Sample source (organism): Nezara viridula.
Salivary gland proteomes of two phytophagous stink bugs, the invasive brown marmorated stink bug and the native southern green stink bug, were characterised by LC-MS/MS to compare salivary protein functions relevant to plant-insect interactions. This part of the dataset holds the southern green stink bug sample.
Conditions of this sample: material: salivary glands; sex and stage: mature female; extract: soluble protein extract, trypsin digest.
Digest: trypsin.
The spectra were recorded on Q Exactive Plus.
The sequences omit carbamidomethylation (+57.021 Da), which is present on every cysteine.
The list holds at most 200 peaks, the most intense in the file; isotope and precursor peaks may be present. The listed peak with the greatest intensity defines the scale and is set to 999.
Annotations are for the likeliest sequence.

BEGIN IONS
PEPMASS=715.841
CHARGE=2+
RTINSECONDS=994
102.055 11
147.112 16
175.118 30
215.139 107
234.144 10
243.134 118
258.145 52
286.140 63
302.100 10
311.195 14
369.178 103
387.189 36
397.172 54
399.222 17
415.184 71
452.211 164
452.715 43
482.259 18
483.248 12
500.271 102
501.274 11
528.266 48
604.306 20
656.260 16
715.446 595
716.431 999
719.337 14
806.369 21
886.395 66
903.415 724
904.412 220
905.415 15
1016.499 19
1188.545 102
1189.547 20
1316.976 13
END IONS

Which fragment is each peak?
y1: 147.112
y5: 604.306
y6: 719.337
y7: 806.369
y8: 903.415
y8++: 452.211
y9: 1016.499
y11: 1188.545
b2: 243.134
b4: 415.184
b5: 528.266
y8-NH3: 886.395
b4-H2O: 397.172
a2: 215.139
a4: 387.189
a5: 500.271
int(N(+0.98)GI): 286.140
int(EN(+0.98)G): 302.100
int(PSDNNQ): 656.260
imm. E: 102.055
y8++ isotope: 452.715
a5 isotope: 501.274
y8 isotope: 904.412
y8 2nd isotope: 905.415
y11 isotope: 1189.547

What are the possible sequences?
LEN(+0.98)GIPSDNNQTK
Match confidence: 95%

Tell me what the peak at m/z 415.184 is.
The ion b4 gives the peak at m/z 415.184; it corresponds to the first 4 residues (LENG), charge 1+.